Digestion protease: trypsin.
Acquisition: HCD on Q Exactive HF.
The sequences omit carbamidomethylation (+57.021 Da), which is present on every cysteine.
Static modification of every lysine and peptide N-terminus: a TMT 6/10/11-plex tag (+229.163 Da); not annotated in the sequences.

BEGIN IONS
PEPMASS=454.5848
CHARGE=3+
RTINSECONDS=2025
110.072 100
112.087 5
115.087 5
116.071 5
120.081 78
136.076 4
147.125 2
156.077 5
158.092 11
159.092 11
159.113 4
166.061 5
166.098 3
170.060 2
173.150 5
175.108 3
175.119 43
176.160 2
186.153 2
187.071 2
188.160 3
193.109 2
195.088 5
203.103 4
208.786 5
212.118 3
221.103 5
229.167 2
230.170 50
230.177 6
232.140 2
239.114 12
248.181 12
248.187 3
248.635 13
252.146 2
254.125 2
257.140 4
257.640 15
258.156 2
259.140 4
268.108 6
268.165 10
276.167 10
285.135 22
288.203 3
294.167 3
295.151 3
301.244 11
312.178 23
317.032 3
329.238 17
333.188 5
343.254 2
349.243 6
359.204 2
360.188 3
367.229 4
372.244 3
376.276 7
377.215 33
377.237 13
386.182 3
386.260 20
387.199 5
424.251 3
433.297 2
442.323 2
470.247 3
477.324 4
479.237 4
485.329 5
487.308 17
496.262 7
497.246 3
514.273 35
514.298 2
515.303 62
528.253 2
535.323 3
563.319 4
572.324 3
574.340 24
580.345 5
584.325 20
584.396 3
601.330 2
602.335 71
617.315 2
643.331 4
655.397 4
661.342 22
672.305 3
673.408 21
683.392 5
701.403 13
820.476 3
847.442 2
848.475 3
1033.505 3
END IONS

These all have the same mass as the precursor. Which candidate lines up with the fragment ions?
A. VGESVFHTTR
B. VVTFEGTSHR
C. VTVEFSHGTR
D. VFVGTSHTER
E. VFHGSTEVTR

(A)
Matched b and y ions: 14 for A, 4 for B, 6 for C, 4 for D and 4 for E.

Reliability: 99%
Peak annotations: H immonium (110.072), R-NH3 immonium (112.087), F immonium (120.081), y1-NH3 (158.092), int(TT-CO) (175.108), y1 (175.119), int(GE) (187.071), int(TT) (203.103), int(HT-H2O) (221.103), tag ion (230.170), int(HT) (239.114), y4-H2O 2+ (248.635), int(FH-CO) (257.140), y4 2+ (257.640), y2-H2O (258.156), y2-NH3 (259.140), y2 (276.167), int(FH) (285.135), a1 (301.244), b1 (329.238), y3-H2O (359.204), y3-NH3 (360.188), y3 (377.215), int(FHT) (386.182), b2 (386.260), a3 (487.308), y4-H2O (496.262), y4-NH3 (497.246), y4 (514.273), b3 (515.303), a4 (574.340), b4-H2O (584.325), b4 (602.335), y5-H2O (643.331), y5 (661.342), a5 (673.408), b5-H2O (683.392), b5 (701.403), a6 (820.476), y7 (847.442), b6 (848.475), y9 (1033.505)